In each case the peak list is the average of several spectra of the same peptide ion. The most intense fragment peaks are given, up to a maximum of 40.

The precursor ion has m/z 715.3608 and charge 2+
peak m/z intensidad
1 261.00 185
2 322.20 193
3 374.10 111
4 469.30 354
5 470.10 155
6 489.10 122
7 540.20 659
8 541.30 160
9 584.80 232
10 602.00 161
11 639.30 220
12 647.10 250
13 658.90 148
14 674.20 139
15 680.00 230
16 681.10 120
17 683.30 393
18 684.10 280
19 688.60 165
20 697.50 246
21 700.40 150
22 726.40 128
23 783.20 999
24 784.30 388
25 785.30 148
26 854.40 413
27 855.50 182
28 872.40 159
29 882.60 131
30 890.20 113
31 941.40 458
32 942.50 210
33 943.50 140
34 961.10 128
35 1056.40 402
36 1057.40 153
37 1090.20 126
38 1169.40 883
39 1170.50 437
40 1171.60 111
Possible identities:
#1 LM[Oxidation]LDSAGSVAFFR	confident, 99%
Modified residues: oxidation on M2; Cleavages seen: 11 of 12; Protein match: Cardiolipin synthase A (clsA, P0A6H8); Location: 177-189
Peak identities:
261.00: b2
322.20: y2
374.10: b3
469.30: y3
489.10: b4
540.20: y4
541.30: y4 isotope
639.30: y5
647.10: b6
658.90: y12(2+)
726.40: y6
783.20: y7
784.30: y7 isotope
854.40: y8
855.50: y8 isotope
872.40: b9-18
890.20: b9
941.40: y9
942.50: y9 isotope
1056.40: y10
1057.40: y10 isotope
1169.40: y11
1170.50: y11 isotope

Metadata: The material is from Escherichia coli. Which fragmentation method? CID. Fragments were measured at unit resolution, so match them within 0.5 m/z.